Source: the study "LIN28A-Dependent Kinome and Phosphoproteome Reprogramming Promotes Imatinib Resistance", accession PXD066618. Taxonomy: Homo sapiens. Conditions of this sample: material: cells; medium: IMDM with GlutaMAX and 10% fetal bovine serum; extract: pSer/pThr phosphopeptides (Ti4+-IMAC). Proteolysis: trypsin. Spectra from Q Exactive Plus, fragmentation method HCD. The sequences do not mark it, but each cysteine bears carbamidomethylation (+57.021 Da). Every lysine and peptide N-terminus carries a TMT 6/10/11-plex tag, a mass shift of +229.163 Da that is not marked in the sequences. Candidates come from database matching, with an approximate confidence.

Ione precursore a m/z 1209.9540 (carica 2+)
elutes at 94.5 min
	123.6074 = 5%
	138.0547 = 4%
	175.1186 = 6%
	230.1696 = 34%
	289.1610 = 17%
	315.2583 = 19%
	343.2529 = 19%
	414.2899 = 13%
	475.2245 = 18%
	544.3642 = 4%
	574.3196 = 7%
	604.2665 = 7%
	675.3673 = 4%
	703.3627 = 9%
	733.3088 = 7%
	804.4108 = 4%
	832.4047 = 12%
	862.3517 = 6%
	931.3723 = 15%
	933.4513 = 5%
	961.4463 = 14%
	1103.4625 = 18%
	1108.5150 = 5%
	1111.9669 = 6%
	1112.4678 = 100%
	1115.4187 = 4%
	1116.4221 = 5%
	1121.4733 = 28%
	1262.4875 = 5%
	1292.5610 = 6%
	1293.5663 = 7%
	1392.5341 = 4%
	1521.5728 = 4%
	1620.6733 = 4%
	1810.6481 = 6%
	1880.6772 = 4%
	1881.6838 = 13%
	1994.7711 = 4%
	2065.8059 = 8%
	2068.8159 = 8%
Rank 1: IACEEEFS[+79.9663]DS[+79.9663]EEEGEGGR
Estimated confidence: firm, 99%
Modified residues: phosphorylation on S8 and phosphorylation on S10
Theoretical neutral mass: 2417.8811 Da
Share of listed intensity explained: 50%
Backbone bonds with an ion: 13 of 17
Protein match: Histone deacetylase 1 (HDAC1, Q13547)
Order taken from the database: S8-S10, G14-E15
Peak annotations: 175.1186: y1, 230.1696: whole tag, 289.1610: y3, 315.2583: a1, 343.2529: b1, 414.2899: b2, 475.2245: y5, 574.3196: b3, 604.2665: y6, 675.3673: a4, 703.3627: b4, 733.3088: y7, 804.4108: a5, 832.4047: b5, 862.3517: y8, 931.3723: y9-H3PO4, 933.4513: a6, 961.4463: b6, 1108.5150: b7, 1292.5610: b9-H3PO4, 1293.5663: b9-H3PO4 isotope